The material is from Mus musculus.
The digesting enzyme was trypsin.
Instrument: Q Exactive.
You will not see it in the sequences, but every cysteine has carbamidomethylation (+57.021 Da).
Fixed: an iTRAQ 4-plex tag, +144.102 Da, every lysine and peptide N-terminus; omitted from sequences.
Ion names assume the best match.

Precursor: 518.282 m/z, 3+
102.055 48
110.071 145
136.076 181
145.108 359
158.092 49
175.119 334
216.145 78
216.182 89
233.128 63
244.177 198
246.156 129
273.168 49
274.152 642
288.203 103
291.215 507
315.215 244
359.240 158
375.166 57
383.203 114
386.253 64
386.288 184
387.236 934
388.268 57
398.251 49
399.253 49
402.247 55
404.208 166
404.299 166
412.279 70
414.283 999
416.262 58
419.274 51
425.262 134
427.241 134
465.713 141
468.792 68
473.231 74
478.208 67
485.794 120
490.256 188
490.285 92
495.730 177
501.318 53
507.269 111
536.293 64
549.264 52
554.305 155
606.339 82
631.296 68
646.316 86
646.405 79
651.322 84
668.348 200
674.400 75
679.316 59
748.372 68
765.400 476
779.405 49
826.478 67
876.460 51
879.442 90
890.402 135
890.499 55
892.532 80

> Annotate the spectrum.
175.119 = y1, 288.203 = y2, 425.262 = y3, 554.305 = y4, 668.348 = y5, 765.400 = y6, 383.203 = y6^2+, 879.442 = y7, 244.177 = b1, 315.215 = b2, 414.283 = b3, 674.400 = b5, 158.092 = y1-17, 536.293 = y4-18, 651.322 = y5-17, 748.372 = y6-17, 216.182 = a1, 386.288 = a3, 646.405 = a5, 375.166 = internal-PYN, 478.208 = internal-PNEH, 102.055 = Imm-E, 110.071 = Imm-H, 136.076 = Imm-Y, 145.108 = intact tag

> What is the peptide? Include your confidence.
VAVPYNPNEHLR (99%)

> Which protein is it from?
Zonadhesin (Zan, O88799), residues 4948 to 4959 (other genes whose proteins hold it: 1).

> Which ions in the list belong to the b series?
b1, b2, b3 and b5.

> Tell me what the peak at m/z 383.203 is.
The peak at m/z 383.203 is y6^2+: the last 6 residues (PNEHLR), charge 2+.